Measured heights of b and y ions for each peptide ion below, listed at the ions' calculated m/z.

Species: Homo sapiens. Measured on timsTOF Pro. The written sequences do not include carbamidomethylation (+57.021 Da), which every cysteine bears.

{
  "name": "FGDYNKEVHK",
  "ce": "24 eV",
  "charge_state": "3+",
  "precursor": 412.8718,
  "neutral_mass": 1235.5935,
  "peaks": [[284.17,100,"y2"],[320.12,40,"b3"],[377.71,49,"y6++"],[383.24,52,"y3"],[459.25,35,"y7++"],[512.28,68,"y4"],[516.76,56,"y8++"],[545.27,58,"y9++"],[545.75,44,"b9++"],[640.38,40,"y5"],[754.42,44,"y6"],[854.37,53,"b7"],[917.48,10,"y7"]]
}

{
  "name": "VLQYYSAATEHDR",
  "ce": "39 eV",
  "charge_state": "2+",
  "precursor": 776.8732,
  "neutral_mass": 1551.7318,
  "peaks": [[213.16,100,"b2"],[290.15,12,"y2"],[341.22,61,"b3"],[427.20,54,"y3"],[504.28,55,"b4"],[556.25,63,"y4"],[657.30,51,"y5"],[667.34,39,"b5"],[728.33,65,"y6"],[754.38,10,"b6"],[799.37,98,"y7"],[825.41,20,"b7"],[886.40,74,"y8"],[997.50,32,"b9"],[1049.46,21,"y9"],[1212.53,52,"y10"],[1263.60,20,"b11"],[1340.59,21,"y11"]]
}

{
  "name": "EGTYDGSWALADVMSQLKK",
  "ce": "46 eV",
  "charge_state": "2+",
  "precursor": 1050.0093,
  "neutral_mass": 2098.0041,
  "peaks": [[275.21,65,"y2"],[288.12,51,"b3"],[388.29,100,"y3"],[516.35,70,"y4"],[566.21,76,"b5"],[603.38,73,"y5"],[623.23,60,"b6"],[710.26,67,"b7"],[734.42,73,"y6"],[833.49,81,"y7"],[896.34,76,"b8"],[948.52,56,"y8"],[967.38,41,"b9"],[1019.56,35,"y9"],[1080.46,17,"b10"],[1132.64,48,"y10"],[1203.68,71,"y11"],[1365.60,43,"b13"]]
}

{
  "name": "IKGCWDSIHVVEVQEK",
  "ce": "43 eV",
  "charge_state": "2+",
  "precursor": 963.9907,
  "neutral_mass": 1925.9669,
  "peaks": [[404.21,50,"y3"],[459.24,19,"b4"],[503.28,38,"y4"],[632.33,19,"y5"],[645.32,100,"b5"],[731.39,79,"y6"],[760.34,58,"b6"],[830.46,19,"y7"],[960.46,54,"b8"],[1295.66,21,"b11"]]
}